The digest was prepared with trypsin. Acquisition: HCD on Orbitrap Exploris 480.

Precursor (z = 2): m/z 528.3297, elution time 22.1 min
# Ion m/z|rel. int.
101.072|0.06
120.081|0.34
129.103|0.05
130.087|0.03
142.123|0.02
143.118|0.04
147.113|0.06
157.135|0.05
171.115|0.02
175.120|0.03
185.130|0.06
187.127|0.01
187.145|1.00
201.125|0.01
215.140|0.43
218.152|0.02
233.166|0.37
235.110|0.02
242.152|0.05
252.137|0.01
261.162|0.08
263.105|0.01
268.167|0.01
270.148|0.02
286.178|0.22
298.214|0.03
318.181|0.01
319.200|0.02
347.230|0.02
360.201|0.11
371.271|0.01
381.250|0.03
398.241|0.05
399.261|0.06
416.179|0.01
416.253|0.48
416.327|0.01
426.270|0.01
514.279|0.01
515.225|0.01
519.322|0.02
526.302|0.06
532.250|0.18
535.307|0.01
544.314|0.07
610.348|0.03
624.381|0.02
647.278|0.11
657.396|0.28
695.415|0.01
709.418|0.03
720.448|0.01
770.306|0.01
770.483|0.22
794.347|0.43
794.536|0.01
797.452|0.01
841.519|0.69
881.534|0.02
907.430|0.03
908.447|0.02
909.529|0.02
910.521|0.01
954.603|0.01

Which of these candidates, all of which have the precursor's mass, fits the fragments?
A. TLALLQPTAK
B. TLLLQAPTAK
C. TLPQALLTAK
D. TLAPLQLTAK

TLALLQPTAK (A). Number of matched b and y ions: 12 for A, 8 for B, 8 for C and 10 for D.

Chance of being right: 99%
Interpreted peaks: 147.113 [y1], 218.152 [y2], 319.200 [y3], 416.253 [y4], 544.314 [y5], 657.396 [y6], 770.483 [y7], 841.519 [y8], 954.603 [y9], 215.140 [b2], 286.178 [b3], 399.261 [b4], 129.103 [y1-H2O], 130.087 [y1-NH3], 201.125 [y2-NH3], 398.241 [y4-H2O], 526.302 [y5-H2O], 268.167 [b3-H2O], 381.250 [b4-H2O], 187.145 [a2], 519.322 [precursor-H2O^2], 157.135 [int. LA-CO], 185.130 [int. LA], 242.152 [int. LQ], 252.137 [int. PTA-H2O], 270.148 [int. PTA], 298.214 [int. LAL], 426.270 [int. ALLQ], 101.072 [imm Q]
Looks chimeric with: FIFDGDGQR, 2+, precursor 527.75. Ions: 175.120 [y1], 261.162 [b2], 360.201 [y3], 532.250 [y5], 647.278 [y6], 794.347 [y7], 907.430 [y8]